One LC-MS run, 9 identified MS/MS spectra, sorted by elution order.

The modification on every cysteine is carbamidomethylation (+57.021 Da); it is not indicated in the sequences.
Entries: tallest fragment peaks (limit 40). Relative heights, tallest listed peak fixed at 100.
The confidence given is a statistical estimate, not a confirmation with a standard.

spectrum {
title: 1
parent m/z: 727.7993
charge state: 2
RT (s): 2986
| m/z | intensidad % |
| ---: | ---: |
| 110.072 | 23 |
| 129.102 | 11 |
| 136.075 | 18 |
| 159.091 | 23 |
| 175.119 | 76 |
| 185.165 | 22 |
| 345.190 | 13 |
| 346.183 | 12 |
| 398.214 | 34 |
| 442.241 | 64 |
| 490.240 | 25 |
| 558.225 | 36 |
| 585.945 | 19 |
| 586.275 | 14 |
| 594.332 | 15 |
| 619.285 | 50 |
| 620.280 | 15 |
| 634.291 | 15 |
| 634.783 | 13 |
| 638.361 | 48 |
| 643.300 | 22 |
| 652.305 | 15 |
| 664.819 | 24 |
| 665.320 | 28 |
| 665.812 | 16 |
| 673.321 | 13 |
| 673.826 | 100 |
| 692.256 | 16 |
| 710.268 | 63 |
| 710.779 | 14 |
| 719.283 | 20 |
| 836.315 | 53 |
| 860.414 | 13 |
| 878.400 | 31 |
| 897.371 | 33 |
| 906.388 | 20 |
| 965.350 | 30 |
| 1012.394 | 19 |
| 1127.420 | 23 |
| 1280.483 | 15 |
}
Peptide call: GNRDDYDEWER
Chance of being right: 99%
Alternative assignments: none found
Modified residues: none
Monoisotopic mass: 1453.5858 Da
Precursor error: -1.2 ppm
Cleavages seen: 6 of 10
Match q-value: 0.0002
Residues whose order the peaks leave open: G1-R3, Y6-D7, W9-E10
Assignments:
175.119 y1
836.315 b7
619.285 y4
558.225 b5
897.371 y6
965.350 b8
490.240 y3
159.091 W immonium
1127.420 y8
719.283 precursor-NH3++
1012.394 y7
136.075 Y immonium
1280.483 b10

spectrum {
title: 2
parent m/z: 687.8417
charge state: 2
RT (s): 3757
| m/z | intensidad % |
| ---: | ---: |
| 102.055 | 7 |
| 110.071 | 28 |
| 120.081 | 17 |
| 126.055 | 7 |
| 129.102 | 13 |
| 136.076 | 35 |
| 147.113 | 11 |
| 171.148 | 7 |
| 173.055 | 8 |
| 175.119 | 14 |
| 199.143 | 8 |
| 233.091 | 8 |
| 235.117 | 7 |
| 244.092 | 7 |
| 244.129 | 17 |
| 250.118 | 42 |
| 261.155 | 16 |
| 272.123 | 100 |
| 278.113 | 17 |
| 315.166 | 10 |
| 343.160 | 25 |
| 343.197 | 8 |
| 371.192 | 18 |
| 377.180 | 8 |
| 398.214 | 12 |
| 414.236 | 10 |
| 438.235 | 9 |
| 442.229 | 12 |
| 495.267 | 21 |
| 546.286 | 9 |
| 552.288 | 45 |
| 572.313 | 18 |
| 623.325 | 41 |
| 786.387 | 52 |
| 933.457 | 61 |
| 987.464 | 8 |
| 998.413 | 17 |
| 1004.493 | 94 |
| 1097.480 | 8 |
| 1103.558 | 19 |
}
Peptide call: GDVVAFYAGPHNK
Chance of being right: 99%
Alternative assignments: none found
Modified residues: none
Monoisotopic mass: 1373.6728 Da
Precursor error: -2.9 ppm
Cleavages seen: 11 of 12
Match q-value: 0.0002
Residues whose order the peaks leave open: G1-D2
Assignments:
272.123 b3
1004.493 y9
933.457 y8
786.387 y7
552.288 y5
623.325 y6
136.076 Y immonium
110.071 H immonium
495.267 y4
1103.558 y10
371.192 b4
244.129 a3
120.081 F immonium
261.155 y2
129.102 y1-H2O
442.229 b5
398.214 y3
147.113 y1
414.236 a5
343.197 a4
173.055 b2
199.143 VV internal
987.464 y9-NH3
235.117 PH internal
171.148 VV-CO internal

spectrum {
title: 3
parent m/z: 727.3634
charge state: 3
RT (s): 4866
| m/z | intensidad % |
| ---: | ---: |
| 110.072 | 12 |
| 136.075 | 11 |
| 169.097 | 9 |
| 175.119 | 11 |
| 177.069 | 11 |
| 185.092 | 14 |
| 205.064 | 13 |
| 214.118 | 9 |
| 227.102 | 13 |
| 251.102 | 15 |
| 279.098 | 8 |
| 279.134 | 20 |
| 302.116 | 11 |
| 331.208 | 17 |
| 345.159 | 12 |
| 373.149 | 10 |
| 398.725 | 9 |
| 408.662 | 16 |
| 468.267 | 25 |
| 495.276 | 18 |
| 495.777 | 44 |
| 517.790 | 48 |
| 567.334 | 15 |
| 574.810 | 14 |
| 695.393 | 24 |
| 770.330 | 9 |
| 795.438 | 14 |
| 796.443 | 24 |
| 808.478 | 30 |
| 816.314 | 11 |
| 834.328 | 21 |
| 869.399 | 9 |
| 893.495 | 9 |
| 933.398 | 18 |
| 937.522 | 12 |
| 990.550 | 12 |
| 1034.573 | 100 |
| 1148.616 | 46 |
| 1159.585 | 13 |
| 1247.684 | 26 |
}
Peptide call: M[+15.9949]GPASDSTAVVNPELQVHGVR
Chance of being right: 99%
Alternative assignments: none found
Modified residues: oxidation on M1
Monoisotopic mass: 2179.0692 Da
Precursor error: -0.4 ppm
Cleavages seen: 14 of 20
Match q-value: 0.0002
Residues whose order the peaks leave open: M1-G2, S5-A9, G19-V20
Assignments:
1034.573 y9
517.790 y9++
1148.616 y10
808.478 y7
1247.684 y11
468.267 y4
695.393 y6
834.328 b9
933.398 b10
331.208 y3
567.334 y5
574.810 y10++
205.064 b2
227.102 PE internal
110.072 H immonium
937.522 y8
345.159 a4
175.119 y1
816.314 b9-H2O
302.116 b3
177.069 a2
373.149 b4
869.399 b10-CH4SO
169.097 PA internal
770.330 b9-CH4SO
214.118 VN internal

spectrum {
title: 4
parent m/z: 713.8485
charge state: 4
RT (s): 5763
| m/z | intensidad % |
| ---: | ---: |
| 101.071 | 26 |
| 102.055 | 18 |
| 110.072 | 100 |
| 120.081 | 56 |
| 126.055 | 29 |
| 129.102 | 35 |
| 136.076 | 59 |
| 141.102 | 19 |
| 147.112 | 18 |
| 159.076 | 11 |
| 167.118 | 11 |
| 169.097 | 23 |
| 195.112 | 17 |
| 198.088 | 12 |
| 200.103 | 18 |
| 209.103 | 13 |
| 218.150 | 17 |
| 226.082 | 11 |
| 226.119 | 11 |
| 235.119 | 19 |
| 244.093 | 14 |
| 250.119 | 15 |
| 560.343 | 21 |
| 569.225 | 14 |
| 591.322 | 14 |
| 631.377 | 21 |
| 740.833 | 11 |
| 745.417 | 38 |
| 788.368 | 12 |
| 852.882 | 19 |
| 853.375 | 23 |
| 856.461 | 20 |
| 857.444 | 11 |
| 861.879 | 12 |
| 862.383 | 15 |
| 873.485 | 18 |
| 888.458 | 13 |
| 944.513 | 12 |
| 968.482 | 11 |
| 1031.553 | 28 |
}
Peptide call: QAEQELSDAHEQLNEVSAQNASIAAAK
Chance of being right: 90%
Alternative assignments: none found
Modified residues: none
Monoisotopic mass: 2851.3584 Da
Precursor error: +2.3 ppm
Cleavages seen: 10 of 26
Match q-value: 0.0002
Residues whose order the peaks leave open: Q1-A2, E3-E15, S22-A25
Assignments:
110.072 H immonium
745.417 y8
129.102 y1-H2O
1031.553 y11
101.071 a1
853.375 b15-NH3++
560.343 y6
631.377 y7
856.461 y9-NH3
852.882 b15-H2O++
147.112 y1
873.485 y9
102.055 E immonium
200.103 b2
218.150 y2
862.383 b15++ isotope
244.093 NE internal
569.225 b5-NH3
209.103 AH internal
861.879 b15++
788.368 b14-H2O++
944.513 y10
226.082 NE-H2O internal
159.076 SA internal

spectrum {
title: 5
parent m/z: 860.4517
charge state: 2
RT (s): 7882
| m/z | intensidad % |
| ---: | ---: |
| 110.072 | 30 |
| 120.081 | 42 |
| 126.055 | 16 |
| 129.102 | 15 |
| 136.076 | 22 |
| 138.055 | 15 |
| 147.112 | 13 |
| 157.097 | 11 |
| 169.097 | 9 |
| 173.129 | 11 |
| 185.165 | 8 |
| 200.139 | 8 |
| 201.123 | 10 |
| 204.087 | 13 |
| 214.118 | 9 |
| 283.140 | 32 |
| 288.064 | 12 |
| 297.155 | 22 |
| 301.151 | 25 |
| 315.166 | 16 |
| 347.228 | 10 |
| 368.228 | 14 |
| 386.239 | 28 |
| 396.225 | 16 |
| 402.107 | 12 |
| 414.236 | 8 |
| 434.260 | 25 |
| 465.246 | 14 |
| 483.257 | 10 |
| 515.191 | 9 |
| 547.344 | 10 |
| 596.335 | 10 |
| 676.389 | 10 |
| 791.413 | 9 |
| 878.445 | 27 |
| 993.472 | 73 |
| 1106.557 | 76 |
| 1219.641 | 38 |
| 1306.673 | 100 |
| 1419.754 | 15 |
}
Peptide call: VGGSISLLDSDEISSLK
Chance of being right: 99%
Alternative assignments: none found
Modified residues: none
Monoisotopic mass: 1718.8938 Da
Precursor error: -2.9 ppm
Cleavages seen: 14 of 16
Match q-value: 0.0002
Residues whose order the peaks leave open: V1-G2, S15-L16
Assignments:
1306.673 y12
1106.557 y10
993.472 y9
1219.641 y11
283.140 b4-H2O
386.239 a5
878.445 y8
434.260 y4
301.151 b4
396.225 b5-H2O
315.166 GGSI internal
129.102 a2
1419.754 y13
147.112 y1
157.097 b2
173.129 SI-CO internal
201.123 SI internal
347.228 y3
676.389 y6
596.335 b7-H2O
483.257 b6-H2O
547.344 y5
214.118 b3
791.413 y7
414.236 b5

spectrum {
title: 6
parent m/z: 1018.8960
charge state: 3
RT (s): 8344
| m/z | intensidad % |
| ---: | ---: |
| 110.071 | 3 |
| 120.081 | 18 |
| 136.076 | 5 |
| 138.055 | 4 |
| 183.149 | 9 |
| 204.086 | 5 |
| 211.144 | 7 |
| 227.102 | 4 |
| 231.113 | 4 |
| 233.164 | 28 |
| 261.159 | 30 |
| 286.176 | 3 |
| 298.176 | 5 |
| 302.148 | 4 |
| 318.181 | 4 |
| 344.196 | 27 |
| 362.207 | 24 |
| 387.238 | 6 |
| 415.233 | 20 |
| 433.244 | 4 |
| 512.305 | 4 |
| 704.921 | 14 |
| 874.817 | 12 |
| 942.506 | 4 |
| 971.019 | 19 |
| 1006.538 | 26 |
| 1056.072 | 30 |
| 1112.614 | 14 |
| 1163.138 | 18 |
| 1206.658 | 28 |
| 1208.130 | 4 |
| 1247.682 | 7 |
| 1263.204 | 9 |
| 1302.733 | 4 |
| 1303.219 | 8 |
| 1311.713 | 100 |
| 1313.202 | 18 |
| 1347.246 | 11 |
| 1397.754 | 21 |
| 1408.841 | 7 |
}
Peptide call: IFTAPLSTLVAGTVCDVRPSLRPGAIQSK
Chance of being right: 90%
Alternative assignments: none found
Modified residues: only the fixed ones
Monoisotopic mass: 3053.6696 Da
Precursor error: -1.1 ppm
Cleavages seen: 13 of 28
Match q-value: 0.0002
Residues whose order the peaks leave open: I1-F2, T13-D16, V17-I26, Q27-K29
Assignments:
1311.713 y25++
1056.072 y20++
261.159 b2
1206.658 y23++
233.164 a2
344.196 b3-H2O
1006.538 y19++
362.207 b3
1397.754 y27++
415.233 b4-H2O
971.019 y18++
120.081 F immonium
1163.138 y22++
704.921 y13++
1112.614 y21++
1347.246 b26++
1263.204 y24++
183.149 PL-CO internal
1303.219 y25-NH3++
211.144 PL internal
1408.841 y13
298.176 PLS internal
942.506 y17++
512.305 PLSTL internal
433.244 b4

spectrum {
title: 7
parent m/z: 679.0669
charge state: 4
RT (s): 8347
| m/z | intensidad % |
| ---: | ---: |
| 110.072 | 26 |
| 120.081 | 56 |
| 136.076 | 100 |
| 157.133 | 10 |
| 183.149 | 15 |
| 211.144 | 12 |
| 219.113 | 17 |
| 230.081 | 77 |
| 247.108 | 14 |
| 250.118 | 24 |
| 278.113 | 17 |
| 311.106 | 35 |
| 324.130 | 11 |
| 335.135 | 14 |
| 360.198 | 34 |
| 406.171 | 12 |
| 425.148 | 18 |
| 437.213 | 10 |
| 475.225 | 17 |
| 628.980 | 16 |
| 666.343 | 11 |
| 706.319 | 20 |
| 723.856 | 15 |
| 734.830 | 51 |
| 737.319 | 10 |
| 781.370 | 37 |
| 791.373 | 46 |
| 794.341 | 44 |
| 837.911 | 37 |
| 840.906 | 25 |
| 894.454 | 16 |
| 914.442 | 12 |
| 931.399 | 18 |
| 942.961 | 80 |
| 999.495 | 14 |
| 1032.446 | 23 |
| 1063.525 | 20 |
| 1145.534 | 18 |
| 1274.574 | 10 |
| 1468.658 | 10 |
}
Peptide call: YM[+15.9949]NYGAIGFVIGHEITHGFDDQGR
Chance of being right: 99%
Alternative assignments: none found
Modified residues: oxidation on M2
Monoisotopic mass: 2712.2391 Da
Precursor error: -0.2 ppm
Cleavages seen: 17 of 23
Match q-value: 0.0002
Residues whose order the peaks leave open: Y1-M2, G5-A6, I7-G8, F19-D20, Q22-R24
Assignments:
136.076 Y immonium
120.081 F immonium
734.830 y13++
791.373 y14++
794.341 y7
311.106 b2
360.198 y3
110.072 H immonium
840.906 y15++
250.118 NY-CO internal
1032.446 y9
706.319 y12++
1063.525 y20++
931.399 y8
425.148 b3
1145.534 y10
278.113 NY internal
475.225 y4
335.135 NYG internal
247.108 b2-CH4SO
999.495 y18++
406.171 NYGA internal
914.442 y16++
324.130 GHE internal
1274.574 y11
1468.658 y13
437.213 IGHE internal
737.319 y6

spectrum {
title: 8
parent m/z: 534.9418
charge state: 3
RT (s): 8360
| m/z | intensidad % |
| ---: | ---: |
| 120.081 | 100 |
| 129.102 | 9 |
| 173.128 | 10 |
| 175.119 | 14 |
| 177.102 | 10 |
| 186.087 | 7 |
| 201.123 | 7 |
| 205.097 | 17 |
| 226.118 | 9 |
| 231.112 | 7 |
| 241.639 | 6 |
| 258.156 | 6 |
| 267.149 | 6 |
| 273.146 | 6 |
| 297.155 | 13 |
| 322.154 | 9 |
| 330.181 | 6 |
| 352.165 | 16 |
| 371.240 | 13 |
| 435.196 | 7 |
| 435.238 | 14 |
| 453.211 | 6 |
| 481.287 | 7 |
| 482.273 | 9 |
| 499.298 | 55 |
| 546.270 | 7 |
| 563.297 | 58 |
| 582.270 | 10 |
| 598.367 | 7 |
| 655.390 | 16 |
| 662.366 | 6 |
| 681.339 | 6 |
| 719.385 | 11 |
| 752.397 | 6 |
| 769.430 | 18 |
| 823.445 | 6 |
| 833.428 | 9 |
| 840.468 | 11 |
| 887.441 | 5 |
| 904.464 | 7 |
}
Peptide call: FGFFTVANGVQLM[+15.9949]R
Chance of being right: 99%
Alternative assignments: none found
Modified residues: oxidation on M13
Monoisotopic mass: 1601.8024 Da
Precursor error: +0.7 ppm
Cleavages seen: 10 of 13
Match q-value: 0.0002
Residues whose order the peaks leave open: F1-G2, F4-V6
Assignments:
120.081 F immonium
563.297 y4
499.298 y4-CH4SO
769.430 y7-CH4SO
205.097 b2
352.165 b3
655.390 y6-CH4SO
175.119 y1
435.238 y3
371.240 y3-CH4SO
719.385 y6
840.468 y8-CH4SO
173.128 TV-CO internal
582.270 b5-H2O
177.102 a2
322.154 y2
833.428 y7
546.270 y4-NH3
598.367 y5-CH4SO
186.087 AN internal
904.464 y8
201.123 TV internal
681.339 b6-H2O
662.366 y5
258.156 y2-CH4SO
453.211 GFFT internal
887.441 y8-NH3

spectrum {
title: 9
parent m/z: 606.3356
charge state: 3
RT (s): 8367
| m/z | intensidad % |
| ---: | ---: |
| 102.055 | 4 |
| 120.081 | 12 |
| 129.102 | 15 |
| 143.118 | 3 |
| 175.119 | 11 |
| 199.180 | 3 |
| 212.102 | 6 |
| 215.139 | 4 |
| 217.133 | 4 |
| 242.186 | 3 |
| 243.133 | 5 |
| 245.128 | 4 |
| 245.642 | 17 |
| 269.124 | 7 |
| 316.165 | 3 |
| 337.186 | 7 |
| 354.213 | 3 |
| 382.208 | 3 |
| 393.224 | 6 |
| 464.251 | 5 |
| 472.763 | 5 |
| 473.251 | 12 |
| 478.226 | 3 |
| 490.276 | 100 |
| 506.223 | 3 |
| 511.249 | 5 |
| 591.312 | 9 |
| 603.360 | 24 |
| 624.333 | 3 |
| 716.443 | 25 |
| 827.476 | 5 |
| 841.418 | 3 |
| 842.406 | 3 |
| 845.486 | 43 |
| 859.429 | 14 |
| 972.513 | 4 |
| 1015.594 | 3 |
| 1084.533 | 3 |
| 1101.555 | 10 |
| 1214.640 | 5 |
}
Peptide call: LKDSFPNGIELLPFAR
Chance of being right: 95%
Alternative assignments: none found
Modified residues: none
Monoisotopic mass: 1815.9883 Da
Precursor error: -1.8 ppm
Cleavages seen: 10 of 15
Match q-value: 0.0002
Residues whose order the peaks leave open: L1-K2, D3-F5, P6-N7, F14-A15
Assignments:
490.276 y4
845.486 y7
716.443 y6
603.360 y5
245.642 y4++
859.429 b8
120.081 F immonium
473.251 y4-NH3
175.119 y1
1101.555 b10
591.312 b5
269.124 PNG internal
212.102 PN internal
393.224 y3
827.476 y7-H2O
243.133 IE internal
1214.640 b11
511.249 PNGIE internal
102.055 E immonium
217.133 FP-CO internal
215.139 IE-CO internal
245.128 FP internal
972.513 b9
478.226 KDSF internal
842.406 b8-NH3
841.418 b8-H2O
624.333 PNGIEL internal
382.208 PNGI internal
1015.594 y9
1084.533 b10-NH3
242.186 b2
316.165 PFA internal

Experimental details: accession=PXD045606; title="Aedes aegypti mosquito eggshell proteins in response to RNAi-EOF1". The sample derives from Aedes aegypti aegypti. Eggshells enriched by Dounce homogenization and filtration, extracted in 6 M guanidine HCl, ethanol precipitated, run 1 cm into SDS-PAGE gel, in-gel trypsin/LysC digestion, Q Exactive Plus nanoESI LC-MS/MS. Sample details: material: eggshell from mature ovarian follicles; extract: 6 M guanidine hydrochloride extraction, gel band; time: 4 days after blood meal. The peptides come from proteins digested with trypsin. The measurements were made on Q Exactive Plus.